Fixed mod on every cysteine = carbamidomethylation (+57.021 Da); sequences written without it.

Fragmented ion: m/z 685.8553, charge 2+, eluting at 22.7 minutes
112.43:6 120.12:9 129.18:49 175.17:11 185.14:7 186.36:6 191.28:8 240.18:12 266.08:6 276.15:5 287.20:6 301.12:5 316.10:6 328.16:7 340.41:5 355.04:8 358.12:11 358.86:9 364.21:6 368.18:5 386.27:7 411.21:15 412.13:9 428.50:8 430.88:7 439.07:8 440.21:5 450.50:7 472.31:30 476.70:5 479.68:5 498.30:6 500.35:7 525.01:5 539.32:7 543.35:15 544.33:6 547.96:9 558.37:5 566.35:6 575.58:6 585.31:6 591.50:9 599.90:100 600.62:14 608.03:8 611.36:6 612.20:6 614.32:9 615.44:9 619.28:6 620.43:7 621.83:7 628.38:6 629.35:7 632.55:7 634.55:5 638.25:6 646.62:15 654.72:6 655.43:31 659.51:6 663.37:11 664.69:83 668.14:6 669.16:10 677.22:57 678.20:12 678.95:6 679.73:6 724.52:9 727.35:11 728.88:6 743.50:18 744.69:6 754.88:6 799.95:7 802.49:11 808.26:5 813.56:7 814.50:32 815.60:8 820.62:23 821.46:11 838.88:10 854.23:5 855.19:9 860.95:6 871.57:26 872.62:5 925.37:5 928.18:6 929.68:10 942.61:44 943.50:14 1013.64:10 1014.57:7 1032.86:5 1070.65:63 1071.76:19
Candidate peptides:
#1 [Carbamyl]-EKGAAQEAAPVTR (prob. 0.70)
#2 EK[Carbamyl]GAAQEAAPVTR (prob. 0.10)
Positional isomers that this scan does not fully resolve.
Interpreted peaks (first sequence): y12^2 (599.90); y11 (1070.65); precursor-18^2 (677.22); y9 (942.61); y4 (472.31); y8 (871.57); y11+i (1071.76); y7 (743.50); y5 (543.35); b4-18 (411.21); y9+i (943.50); b3 (358.12); y1 (175.17); y10 (1013.64); y6 (614.32); b5 (500.35); y10+i (1014.57); y7+i (744.69); b6-17 (611.36); y5+i (544.33); b6 (628.38); y8+i (872.62); y2 (276.15); b2 (301.12)

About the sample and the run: Sampled organism(s): Methylorubrum extorquens PA1. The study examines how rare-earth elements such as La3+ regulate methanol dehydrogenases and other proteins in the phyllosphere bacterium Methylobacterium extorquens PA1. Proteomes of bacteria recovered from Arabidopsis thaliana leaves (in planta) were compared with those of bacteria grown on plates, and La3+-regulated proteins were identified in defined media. Peptides were generated by digestion with trypsin. Which instrument and fragmentation? Orbitrap Fusion and HCD. Fragments were measured at unit resolution, so match them within 0.5 m/z.